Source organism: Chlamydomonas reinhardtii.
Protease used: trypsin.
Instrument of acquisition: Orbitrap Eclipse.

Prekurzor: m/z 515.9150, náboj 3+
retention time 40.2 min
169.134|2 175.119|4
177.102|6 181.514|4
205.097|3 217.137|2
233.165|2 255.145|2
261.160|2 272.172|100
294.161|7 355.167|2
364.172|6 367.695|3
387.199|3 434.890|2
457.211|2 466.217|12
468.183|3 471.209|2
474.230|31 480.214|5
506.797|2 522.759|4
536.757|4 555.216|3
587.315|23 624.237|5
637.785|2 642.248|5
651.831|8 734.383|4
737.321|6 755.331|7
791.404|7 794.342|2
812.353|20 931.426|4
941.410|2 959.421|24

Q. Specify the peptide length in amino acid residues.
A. The peptide is 14 residues long.

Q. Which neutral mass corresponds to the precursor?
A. Take the m/z, subtract 1.00728, multiply what remains by 3, and you get 1544.723 Da.

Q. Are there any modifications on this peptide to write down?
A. The answer is no.

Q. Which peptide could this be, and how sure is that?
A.
1) SNEHSSIGFLSDPR: secure, 99%

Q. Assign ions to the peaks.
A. 175.12 = y1 | 177.10 = int. GF-CO | 205.10 = int. GF | 233.17 = int. FL-CO | 255.15 = y2-NH3 | 261.16 = int. FL | 272.17 = y2 | 294.16 = y5++ | 367.70 = y6++ | 387.20 = y3 | 468.18 = b4 | 471.21 = b9-H2O++ | 474.23 = y4 | 480.21 = b9++ | 536.76 = b10++ | 555.22 = b5 | 587.32 = y5 | 624.24 = b6-H2O | 637.79 = b12++ | 642.25 = b6 | 734.38 = y6 | 737.32 = b7-H2O | 755.33 = b7 | 791.40 = y7 | 794.34 = b8-H2O | 812.35 = b8 | 931.43 = a9 | 941.41 = b9-H2O | 959.42 = b9